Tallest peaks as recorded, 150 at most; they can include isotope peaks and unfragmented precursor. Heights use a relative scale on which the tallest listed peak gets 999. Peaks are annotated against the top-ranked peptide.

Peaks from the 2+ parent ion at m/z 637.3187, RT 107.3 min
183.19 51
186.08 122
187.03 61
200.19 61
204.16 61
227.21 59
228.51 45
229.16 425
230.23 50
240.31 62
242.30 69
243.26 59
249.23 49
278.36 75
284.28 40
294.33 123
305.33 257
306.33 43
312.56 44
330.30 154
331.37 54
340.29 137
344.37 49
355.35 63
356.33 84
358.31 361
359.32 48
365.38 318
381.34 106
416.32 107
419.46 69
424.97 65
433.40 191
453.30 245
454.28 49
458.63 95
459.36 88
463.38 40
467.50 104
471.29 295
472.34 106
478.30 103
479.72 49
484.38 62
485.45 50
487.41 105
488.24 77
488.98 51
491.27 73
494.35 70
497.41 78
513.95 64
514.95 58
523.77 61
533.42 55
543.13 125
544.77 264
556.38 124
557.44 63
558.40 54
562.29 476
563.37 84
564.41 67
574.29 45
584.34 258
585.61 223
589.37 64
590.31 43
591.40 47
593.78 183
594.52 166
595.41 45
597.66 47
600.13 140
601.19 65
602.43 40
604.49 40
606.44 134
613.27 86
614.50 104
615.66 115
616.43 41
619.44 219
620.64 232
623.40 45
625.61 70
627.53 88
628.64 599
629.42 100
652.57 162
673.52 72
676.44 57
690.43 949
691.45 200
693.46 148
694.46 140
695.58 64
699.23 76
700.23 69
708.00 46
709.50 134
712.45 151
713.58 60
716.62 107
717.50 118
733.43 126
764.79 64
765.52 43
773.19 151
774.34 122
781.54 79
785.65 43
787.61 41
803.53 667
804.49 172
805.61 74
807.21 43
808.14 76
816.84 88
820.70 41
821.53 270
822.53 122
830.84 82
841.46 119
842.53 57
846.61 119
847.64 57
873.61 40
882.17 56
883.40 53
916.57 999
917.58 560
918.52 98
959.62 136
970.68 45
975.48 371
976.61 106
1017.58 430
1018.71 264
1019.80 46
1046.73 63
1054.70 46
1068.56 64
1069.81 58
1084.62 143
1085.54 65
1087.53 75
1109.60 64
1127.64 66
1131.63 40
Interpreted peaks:
- 204.16: y2
- 305.33: y3
- 433.40: y4
- 562.29: y5
- 467.50: y8^2
- 227.21: b2
- 284.28: b3
- 712.45: b7
- 841.46: b8
- 416.32: y4-NH3
- 673.52: y6-H2O
- 1109.60: b11-H2O
- 628.64: p-H2O^2
- 563.37: y5 iso1
- 713.58: b7 iso1
- 842.53: b8 iso1
Possible sequences:
- EPGGEIEEKTGK, 0.99
Modifications: none; Formula: C53H88N14O22; Share of listed intensity explained: 13%; Backbone bonds with an ion: 7 of 11; From protein: Inositol hexakisphosphate and diphosphoinositol-pentakisphosphate kinase 1 (PPIP5K1, Q6PFW1); Position in protein: 458-469

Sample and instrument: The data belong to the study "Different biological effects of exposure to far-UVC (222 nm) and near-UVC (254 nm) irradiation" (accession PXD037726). Material from Homo sapiens was analysed. The digest was prepared with trypsin. The instrument was LTQ Orbitrap Velos, and the fragmentation method was CID. The fragment scans are low resolution (about ±0.5 m/z).